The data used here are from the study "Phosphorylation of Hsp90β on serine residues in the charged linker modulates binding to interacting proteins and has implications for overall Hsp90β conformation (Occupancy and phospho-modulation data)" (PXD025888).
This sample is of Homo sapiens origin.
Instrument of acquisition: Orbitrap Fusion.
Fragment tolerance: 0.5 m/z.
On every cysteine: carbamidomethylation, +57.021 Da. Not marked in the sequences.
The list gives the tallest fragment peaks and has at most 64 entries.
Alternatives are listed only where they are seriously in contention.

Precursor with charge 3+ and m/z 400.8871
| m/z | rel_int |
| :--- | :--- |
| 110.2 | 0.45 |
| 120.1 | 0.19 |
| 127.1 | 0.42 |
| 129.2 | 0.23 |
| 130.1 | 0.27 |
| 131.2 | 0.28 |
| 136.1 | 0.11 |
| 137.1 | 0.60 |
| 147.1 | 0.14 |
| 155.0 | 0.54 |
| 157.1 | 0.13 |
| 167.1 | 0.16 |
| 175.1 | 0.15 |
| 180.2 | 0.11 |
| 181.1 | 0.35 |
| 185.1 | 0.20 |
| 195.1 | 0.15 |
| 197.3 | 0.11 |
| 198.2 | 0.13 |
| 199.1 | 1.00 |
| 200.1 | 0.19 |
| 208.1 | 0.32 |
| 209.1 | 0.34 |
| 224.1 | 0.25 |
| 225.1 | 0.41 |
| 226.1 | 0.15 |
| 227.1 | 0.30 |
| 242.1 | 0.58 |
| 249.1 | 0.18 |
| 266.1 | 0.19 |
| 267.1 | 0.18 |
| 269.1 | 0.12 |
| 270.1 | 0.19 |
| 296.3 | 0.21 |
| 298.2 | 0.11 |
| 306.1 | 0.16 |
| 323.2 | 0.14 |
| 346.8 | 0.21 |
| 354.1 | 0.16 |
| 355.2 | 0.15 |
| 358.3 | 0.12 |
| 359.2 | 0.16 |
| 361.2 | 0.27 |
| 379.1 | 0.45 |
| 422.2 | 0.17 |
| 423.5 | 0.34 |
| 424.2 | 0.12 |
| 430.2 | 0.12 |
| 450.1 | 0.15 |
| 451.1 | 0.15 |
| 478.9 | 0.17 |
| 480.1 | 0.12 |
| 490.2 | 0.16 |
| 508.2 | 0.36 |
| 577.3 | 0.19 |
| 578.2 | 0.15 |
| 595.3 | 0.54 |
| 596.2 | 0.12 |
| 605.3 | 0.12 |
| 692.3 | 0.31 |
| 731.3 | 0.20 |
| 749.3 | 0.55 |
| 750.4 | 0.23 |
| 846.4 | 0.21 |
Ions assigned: 199.1 (a2), 137.1 (y1-18), 242.1 (y2), 749.3 (y7), 155.0 (y1), 595.3 (y5), 379.1 (y3), 110.2 (Imm-H), 508.2 (y4), 209.1 (b2-18), 423.5 (y8(2+)), 692.3 (y6), 227.1 (b2), 361.2 (y3-18), 224.1 (y2-18), 750.4 (y7 M+1), 346.8 (y6(2+)), 846.4 (y8), 490.2 (y4-18), 596.2 (y5 M+1), 480.1 (b9(2+)), 298.2 (y5(2+))
Plausible peptides:
* LLQPGPSEHSK(+8): 99%
Calculated monoisotopic mass: 1199.6390 Da
Matched intensity: 51%
Backbone bonds with an ion: 9 of 10
Species: Homo sapiens
Neutral mass: 1199.639 Da